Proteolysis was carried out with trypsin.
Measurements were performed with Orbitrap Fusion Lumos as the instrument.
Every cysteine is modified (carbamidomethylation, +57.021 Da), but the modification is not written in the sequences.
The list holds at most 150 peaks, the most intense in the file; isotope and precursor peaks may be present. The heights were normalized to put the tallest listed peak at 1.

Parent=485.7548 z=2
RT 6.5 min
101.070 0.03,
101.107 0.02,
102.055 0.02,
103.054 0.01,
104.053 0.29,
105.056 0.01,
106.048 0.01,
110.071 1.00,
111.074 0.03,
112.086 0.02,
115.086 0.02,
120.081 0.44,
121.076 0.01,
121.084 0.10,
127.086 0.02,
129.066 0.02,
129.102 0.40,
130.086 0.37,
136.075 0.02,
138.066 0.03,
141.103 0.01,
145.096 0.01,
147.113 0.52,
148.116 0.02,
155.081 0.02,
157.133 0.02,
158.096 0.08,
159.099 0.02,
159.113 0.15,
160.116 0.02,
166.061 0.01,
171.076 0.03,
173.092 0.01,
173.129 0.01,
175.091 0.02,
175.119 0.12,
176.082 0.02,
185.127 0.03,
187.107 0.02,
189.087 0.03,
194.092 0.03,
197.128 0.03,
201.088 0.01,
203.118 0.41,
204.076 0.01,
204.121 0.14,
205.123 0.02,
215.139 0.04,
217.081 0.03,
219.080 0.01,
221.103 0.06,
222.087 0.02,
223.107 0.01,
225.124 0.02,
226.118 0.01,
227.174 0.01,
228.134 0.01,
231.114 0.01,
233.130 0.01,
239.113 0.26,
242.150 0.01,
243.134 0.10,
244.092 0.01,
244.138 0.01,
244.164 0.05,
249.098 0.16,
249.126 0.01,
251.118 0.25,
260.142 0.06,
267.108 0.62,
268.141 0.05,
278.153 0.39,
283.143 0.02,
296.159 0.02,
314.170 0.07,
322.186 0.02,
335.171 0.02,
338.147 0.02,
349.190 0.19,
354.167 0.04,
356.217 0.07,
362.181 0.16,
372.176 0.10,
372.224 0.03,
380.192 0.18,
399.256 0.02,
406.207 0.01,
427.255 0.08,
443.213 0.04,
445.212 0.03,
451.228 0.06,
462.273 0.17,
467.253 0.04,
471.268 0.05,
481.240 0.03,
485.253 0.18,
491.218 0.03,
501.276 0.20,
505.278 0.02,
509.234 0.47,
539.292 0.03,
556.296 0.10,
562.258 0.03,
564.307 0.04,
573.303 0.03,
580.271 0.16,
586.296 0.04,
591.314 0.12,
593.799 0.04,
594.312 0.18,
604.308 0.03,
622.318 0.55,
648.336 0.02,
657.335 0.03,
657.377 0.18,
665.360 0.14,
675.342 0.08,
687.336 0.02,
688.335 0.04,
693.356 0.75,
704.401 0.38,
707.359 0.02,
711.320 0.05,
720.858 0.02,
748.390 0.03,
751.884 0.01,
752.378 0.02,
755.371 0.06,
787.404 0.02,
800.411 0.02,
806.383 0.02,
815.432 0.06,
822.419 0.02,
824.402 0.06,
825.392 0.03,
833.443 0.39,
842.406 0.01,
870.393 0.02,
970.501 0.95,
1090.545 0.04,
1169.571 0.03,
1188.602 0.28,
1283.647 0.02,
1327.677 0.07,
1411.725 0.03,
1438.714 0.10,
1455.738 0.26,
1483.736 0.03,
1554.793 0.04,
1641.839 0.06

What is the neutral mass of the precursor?
Result 969.495 Da; calc: (m/z − 1.00728) × 2.

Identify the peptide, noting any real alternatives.
HEIELAMK (0.99)

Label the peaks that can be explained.
  110.071 immonium H
  970.501 precursor
  693.356 b(6)
  267.108 b(2)
  622.318 b(5)
  147.113 y(1)
  509.234 b(4)
  129.102 y(1)-18
  278.153 y(2)
  833.443 y(7)
  704.401 y(6)
  130.086 y(1)-17
  104.053 immonium M
  239.113 a(2)
  349.190 y(3)
  380.192 b(3)
  462.273 y(4)
  362.181 b(3)-18
  249.098 b(2)-18
  665.360 a(6)
  591.314 y(5)
  372.176 int. EIE
  243.134 int. EI
  427.255 int. IELA
  675.342 b(6)-18
  314.170 int. ELA
  356.217 int. IEL
  824.402 b(7)
  260.142 y(2)-18
  815.432 y(7)-18
  354.167 int. EIE-18
  215.139 int. EI-28
  185.127 int. LA
  111.074 immonium H 13C
  445.212 int. ELAM
  573.303 y(5)-18
  481.240 a(4)
  604.308 b(5)-18
  225.124 int. EI-18
  102.055 immonium E
  157.133 int. LA-28
  148.116 y(1) 13C
  806.383 b(7)-18
  296.159 y(5)^2
  101.107 immonium K
  244.138 int. EI 13C
  105.056 immonium M 13C

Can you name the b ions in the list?
b2, b3, b4, b5, b6 and b7.

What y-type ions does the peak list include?
y1, y2, y3, y4, y5, y6 and y7.

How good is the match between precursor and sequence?
Theoretical m/z = 485.7550, thus error = -0.3 ppm.

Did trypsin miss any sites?
No missed cleavages.